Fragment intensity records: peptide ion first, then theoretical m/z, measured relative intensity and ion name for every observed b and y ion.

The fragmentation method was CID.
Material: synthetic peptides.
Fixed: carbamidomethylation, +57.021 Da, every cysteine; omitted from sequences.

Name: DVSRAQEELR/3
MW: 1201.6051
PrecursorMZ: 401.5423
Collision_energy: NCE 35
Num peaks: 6
215.103 9 b2
288.203 1 y2
417.246 1 y3
451.246 1 y7^2
494.762 100 y8^2
546.288 2 y4

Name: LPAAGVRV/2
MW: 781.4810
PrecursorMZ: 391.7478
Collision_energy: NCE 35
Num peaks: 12
211.144 7 b2
274.187 2 y2
282.181 3 b3
286.679 2 y6^2
333.208 5 b7^2
335.206 100 y7^2
353.218 3 b4
373.256 4 y3
430.277 9 y4
501.314 9 y5
572.352 25 y6
669.404 5 y7

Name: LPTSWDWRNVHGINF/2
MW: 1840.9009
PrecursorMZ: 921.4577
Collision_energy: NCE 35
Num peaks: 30
280.129 4 y2
393.213 1 y3
399.224 2 b4
571.796 1 y9^2
587.294 32 y5
628.315 6 b10^2
629.310 1 y10^2
686.362 2 y6
696.844 60 b11^2
700.330 37 b6
722.349 2 y11^2
725.355 58 b12^2
765.865 8 y12^2
781.897 100 b13^2
800.405 9 y7
816.389 17 y13^2
838.918 95 b14^2
864.916 33 y14^2
886.409 8 b7
956.506 10 y8
1042.510 9 b8
1142.585 45 y9
1156.553 6 b9
1255.622 48 b10
1257.612 22 y10
1392.681 30 b11
1443.692 4 y11
1449.702 3 b12
1530.724 4 y12
1631.771 2 y13

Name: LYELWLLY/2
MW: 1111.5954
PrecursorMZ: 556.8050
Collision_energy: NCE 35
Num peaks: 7
182.081 50 y1
277.155 100 b2
295.165 33 y2
408.249 11 y3
707.413 22 y5
818.445 50 b6
931.529 67 b7

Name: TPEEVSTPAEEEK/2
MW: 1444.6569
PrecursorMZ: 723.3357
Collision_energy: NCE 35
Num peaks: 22
276.155 4 y2
328.150 5 b3
402.193 1 y7^2
405.198 6 y3
457.193 21 b4
534.241 4 y4
556.261 31 b5
605.278 4 y5
624.286 2 y11^2
643.293 13 b6
672.812 26 y12^2
702.330 68 y6
744.341 5 b7
803.378 31 y7
890.410 100 y8
912.431 4 b9
989.479 40 y9
1041.474 5 b10
1118.521 16 y10
1170.516 4 b11
1247.564 9 y11
1299.559 4 b12

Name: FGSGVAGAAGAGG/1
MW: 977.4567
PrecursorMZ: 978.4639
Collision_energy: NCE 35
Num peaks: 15
403.194 6 y6
448.219 3 b5
460.215 3 y7
519.256 3 b6
531.252 3 y8
576.278 16 b7
630.321 2 y9
647.315 19 b8
687.342 3 y10
718.352 6 b9
774.374 6 y11
775.373 52 b10
831.396 2 y12
846.410 100 b11
903.432 97 b12

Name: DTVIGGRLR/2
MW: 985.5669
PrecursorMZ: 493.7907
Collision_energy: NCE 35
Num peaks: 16
175.119 5 y1
217.082 3 b2
279.677 2 y5^2
288.203 3 y2
316.150 3 b3
336.219 8 y6^2
385.753 7 y7^2
429.234 1 b4
436.277 100 y8^2
486.256 1 b5
501.326 2 y4
558.347 11 y5
671.431 8 y6
699.378 2 b7
770.500 3 y7
812.462 4 b8

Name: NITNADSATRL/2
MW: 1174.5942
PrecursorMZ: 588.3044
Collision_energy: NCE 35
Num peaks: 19
228.134 21 b2
288.203 5 y2
329.182 6 b3
389.251 7 y3
443.225 2 b4
460.288 6 y4
474.741 12 y9^2
514.262 36 b5
522.757 60 b10^2
531.283 4 y10^2
547.320 9 y5
629.289 4 b6
662.347 25 y6
716.321 3 b7
733.384 14 y7
787.358 4 b8
847.427 25 y8
888.406 5 b9
948.474 100 y9

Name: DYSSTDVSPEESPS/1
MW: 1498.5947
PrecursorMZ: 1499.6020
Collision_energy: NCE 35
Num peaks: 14
645.273 65 y6
732.305 58 y7
768.305 10 b7
831.373 5 y8
855.337 12 b8
946.400 4 y9
952.389 2 b9
1047.448 4 y10
1081.432 5 b10
1134.480 4 y11
1210.475 41 b11
1221.512 7 y12
1297.507 100 b12
1394.559 4 b13

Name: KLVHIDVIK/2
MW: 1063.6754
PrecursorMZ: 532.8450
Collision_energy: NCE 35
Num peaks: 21
237.650 3 y4^2
242.186 17 b2
260.197 9 y2
341.255 16 b3
353.716 2 b6^2
359.265 45 y3
362.721 19 y6^2
403.250 12 b7^2
412.255 25 y7^2
459.792 19 b8^2
468.797 72 y8^2
474.292 19 y4
478.314 14 b4
587.376 26 y5
591.398 15 b5
706.425 61 b6
724.435 69 y6
805.493 27 b7
823.504 99 y7
918.577 61 b8
936.588 100 y8